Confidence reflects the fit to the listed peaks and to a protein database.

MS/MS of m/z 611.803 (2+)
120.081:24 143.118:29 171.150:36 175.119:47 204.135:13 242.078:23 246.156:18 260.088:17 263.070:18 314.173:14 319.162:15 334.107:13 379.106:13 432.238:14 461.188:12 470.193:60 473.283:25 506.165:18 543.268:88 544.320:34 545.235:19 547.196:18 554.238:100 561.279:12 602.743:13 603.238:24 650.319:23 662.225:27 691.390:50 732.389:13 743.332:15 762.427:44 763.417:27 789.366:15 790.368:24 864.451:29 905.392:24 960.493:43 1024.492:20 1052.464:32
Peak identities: 204.135 (y2) | 319.162 (y3) | 650.319 (y6) | 864.451 (y8) | 260.088 (b3) | 242.078 (b3-18)
Ranked matches:
1. GSDVTLTMVDGK (90%)
PTMs: none | Chemical formula: C50H87N13O20S | Matched intensity: 11% | Cleavages seen: 5 of 11 | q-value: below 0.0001 | Stretches of unproven order: G1-D3, T5-L6, T7-V9, G11-K12
Further peaks fit a co-eluting peptide: VVDM(+15.99)AFAGGLAR (2+, m/z 611.82): 175.119 (y1) | 246.156 (y2) | 314.173 (b3) | 473.283 (y5) | 544.320 (y6) | 691.390 (y7) | 762.427 (y8) | 1024.492 (y10)

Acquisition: Derived from Moorella thermoacetica ATCC 39073. Digest: trypsin. MS/MS on Orbitrap Fusion Lumos, fragmentation by HCD.